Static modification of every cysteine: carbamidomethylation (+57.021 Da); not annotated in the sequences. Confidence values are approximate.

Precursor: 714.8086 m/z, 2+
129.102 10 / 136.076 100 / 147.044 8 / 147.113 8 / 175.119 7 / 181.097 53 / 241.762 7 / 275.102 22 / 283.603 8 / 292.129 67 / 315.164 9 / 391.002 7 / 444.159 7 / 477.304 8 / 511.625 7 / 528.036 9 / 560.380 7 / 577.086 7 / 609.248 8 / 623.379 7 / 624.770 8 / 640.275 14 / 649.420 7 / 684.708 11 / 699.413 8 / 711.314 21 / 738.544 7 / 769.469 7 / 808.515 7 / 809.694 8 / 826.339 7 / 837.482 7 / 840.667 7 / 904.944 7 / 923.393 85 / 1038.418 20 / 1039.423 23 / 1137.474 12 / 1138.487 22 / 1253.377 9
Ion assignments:
y1 +K	147.11
y5	640.28
y6 +A	711.31
y7 +D	826.34
y8 +P	923.39
y9 +D	1038.42
b2 +YQ	292.13
y1-H2O	129.10
y3-H2O	315.16
b2-NH3	275.10
imm Y	136.08
y9 iso1	1039.42
Peptide call: YQVDPDACFS[Formyl]AK 0.85; else none of these 0.15
Mods: formylation on S10 | Formula: C62H89N15O22S | Calculated mass: 1427.6027 Da | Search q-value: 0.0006 | Protein: Non-selective voltage-gated ion channel VDAC1 (Vdac1, Q60932) | Protein's organism: Mus musculus | Neutral mass: 1427.603 Da | Order not shown by the fragments: Y1-Q2, C8-A11

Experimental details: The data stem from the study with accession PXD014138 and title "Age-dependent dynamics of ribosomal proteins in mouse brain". Species of origin: Mus musculus. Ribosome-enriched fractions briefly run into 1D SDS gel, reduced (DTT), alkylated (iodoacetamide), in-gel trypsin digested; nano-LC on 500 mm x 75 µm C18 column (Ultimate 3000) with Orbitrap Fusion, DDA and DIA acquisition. Experimental condition: strain: CD-1 IGS. Proteins were cut into peptides with trypsin. Instrument | Orbitrap Fusion.